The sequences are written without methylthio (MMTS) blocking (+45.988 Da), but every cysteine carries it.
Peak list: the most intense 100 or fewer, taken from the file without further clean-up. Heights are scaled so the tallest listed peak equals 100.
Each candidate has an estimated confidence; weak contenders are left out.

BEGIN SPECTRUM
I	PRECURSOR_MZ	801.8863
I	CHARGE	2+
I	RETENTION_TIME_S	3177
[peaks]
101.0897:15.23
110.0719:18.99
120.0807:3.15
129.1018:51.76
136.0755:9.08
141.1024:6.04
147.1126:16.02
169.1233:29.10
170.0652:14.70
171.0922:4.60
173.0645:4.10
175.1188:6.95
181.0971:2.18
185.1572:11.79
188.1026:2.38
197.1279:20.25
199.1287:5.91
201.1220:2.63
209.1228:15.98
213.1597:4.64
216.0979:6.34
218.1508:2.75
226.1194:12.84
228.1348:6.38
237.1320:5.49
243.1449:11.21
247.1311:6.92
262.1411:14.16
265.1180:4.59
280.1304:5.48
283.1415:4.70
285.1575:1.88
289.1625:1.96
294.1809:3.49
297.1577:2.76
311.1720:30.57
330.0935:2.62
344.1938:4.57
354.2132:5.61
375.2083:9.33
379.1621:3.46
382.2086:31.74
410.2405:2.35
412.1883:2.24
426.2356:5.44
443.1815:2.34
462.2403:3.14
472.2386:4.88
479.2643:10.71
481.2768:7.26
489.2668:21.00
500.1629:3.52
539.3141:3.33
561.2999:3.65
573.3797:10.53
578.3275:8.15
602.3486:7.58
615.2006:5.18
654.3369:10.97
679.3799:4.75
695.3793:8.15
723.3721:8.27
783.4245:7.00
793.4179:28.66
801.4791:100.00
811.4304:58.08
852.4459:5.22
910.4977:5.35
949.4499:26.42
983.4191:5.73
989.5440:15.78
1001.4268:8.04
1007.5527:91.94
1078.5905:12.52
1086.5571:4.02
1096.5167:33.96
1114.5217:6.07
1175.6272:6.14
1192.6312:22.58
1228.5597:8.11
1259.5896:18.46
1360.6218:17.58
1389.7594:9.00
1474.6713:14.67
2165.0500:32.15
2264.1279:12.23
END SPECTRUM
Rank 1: KNTYFCPTINLDK
How sure: very high
Not ruled out: none found
PTMs: only the fixed ones
Elemental formula: C71H111N17O21S2
Precursor error: -0.1 ppm
Matched intensity: 29%
Backbone bonds with an ion: 10 of 12
Residues the ladder does not order: C6-T8
Annotation: imm(F) 120.08; y1-H2O 129.10; imm(Y) 136.08; y1 147.11; b2-NH3 226.12; b2 243.14; y2 262.14; b3 344.19; NTY internal 379.16; TYF internal 412.19; PTIN internal 426.24; y4-NH3 472.24; y4 489.27; y5 602.35; b5 654.34; y7-NH3 783.42; y8 949.45; b8-H2O 983.42; b8 1001.43; y9 1096.52; b9 1114.52; b10 1228.56; y10 1259.59; y11 1360.62; y12 1474.67

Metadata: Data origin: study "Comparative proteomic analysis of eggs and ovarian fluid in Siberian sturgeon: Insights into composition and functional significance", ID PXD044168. The sample originates from Acipenser baerii. The peptides come from proteins digested with trypsin. Measurements were performed with Orbitrap Exploris 480 as the instrument.